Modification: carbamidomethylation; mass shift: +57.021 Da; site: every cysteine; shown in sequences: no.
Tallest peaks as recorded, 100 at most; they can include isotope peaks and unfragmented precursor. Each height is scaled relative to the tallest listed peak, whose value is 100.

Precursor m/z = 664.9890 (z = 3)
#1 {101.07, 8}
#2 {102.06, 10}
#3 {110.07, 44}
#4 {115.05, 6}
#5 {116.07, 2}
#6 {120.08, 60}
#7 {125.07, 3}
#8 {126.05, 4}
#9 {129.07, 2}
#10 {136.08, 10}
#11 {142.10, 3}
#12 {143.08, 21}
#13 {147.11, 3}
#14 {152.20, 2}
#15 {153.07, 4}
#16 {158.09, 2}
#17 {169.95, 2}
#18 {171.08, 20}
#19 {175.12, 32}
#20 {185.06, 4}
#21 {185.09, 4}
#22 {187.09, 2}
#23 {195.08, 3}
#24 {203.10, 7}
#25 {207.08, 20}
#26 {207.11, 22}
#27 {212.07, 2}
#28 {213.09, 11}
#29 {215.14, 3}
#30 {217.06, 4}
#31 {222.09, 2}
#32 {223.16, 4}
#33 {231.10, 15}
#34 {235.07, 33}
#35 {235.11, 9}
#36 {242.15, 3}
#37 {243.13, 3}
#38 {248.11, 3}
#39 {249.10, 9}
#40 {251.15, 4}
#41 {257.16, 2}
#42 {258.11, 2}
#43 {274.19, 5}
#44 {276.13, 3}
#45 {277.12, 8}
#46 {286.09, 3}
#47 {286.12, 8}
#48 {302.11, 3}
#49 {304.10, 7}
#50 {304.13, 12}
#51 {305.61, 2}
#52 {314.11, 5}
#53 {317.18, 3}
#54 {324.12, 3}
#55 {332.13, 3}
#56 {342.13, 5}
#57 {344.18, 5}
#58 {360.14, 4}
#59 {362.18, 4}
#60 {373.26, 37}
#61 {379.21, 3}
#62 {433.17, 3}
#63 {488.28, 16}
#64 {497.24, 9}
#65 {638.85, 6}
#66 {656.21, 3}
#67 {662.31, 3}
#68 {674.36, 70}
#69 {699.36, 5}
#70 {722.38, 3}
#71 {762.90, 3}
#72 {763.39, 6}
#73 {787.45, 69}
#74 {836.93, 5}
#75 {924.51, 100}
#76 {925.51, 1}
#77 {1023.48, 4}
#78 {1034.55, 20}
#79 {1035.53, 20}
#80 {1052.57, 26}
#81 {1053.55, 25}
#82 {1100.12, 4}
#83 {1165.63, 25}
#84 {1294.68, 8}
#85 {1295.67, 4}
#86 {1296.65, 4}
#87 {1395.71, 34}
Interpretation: M[+15.9949]SSFETEIQHLWDVVR (99%)
PTMs: oxidation on M1
Chemical formula: C88H133N23O28S
Theoretical neutral mass: 1991.9411 Da
Cleavages seen: 12 of 15
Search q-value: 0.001
Measured neutral mass: 1991.945 Da
Termini: one end was not made by the enzyme
Peak labels: 924.51 y7, 674.36 y5, 787.45 y6, 120.08 F immonium, 110.07 H immonium, 373.26 y3, 235.07 b2, 175.12 y1, 1052.57 y8, 1165.63 y9, 207.11 int(SF-CO), 1035.53 y8-NH3, 1034.55 y8-H2O, 171.08 b2-CH4SO, 207.08 a2, 488.28 y4, 231.10 int(ET), 213.09 int(ET-H2O), 102.06 E immonium, 235.11 int(SF), 1294.68 y10, 277.12 int(FE), 101.07 Q immonium, 203.10 int(ET-CO), 304.10 b3-H2O, 638.85 y10-H2O^2+, 274.19 y2, 344.18 int(TEI), 251.15 int(HL), 223.16 int(HL-CO), 217.06 b2-H2O, 302.11 int(WD), 379.21 int(IQH), 762.90 y12^2+, 243.13 int(EI), 242.15 int(IQ), 215.14 int(EI-CO), 257.16 y2-NH3, 158.09 y1-NH3, 925.51 y7 13C

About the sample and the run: The sample was digested using trypsin. The instrument was Q Exactive.